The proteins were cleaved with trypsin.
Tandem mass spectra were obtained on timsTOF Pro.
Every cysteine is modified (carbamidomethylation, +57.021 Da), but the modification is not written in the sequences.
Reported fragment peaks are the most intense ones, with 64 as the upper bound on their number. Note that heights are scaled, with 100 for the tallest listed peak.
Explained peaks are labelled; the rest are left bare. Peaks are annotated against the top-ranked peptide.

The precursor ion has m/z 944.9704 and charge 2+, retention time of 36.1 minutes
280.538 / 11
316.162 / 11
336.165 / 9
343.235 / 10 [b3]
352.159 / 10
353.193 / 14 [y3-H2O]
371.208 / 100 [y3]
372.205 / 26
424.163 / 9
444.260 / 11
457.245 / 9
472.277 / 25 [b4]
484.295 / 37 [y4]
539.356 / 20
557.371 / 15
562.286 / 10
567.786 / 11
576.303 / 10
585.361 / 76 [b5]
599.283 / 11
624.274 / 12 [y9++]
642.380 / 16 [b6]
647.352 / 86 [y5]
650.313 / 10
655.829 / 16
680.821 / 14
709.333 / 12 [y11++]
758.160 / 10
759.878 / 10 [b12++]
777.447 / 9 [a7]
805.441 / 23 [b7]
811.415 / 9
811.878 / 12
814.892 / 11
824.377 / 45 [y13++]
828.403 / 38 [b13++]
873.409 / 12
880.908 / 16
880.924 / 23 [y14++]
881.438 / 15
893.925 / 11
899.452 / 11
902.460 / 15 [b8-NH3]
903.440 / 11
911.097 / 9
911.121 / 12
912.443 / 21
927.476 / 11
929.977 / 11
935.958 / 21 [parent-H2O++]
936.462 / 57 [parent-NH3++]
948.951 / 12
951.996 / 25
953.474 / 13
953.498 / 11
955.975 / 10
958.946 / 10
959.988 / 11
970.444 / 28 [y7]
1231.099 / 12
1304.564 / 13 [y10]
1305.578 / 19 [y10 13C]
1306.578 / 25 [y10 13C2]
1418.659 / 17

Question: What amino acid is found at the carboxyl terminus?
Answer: Lysine (K)

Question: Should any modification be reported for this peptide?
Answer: None.

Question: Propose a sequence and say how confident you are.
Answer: KITELGYNCYYIHSK
Est. probability: 0.99

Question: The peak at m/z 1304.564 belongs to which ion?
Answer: That peak, m/z 1304.564, is y10: the last 10 residues (GYNCYYIHSK), charge 1+.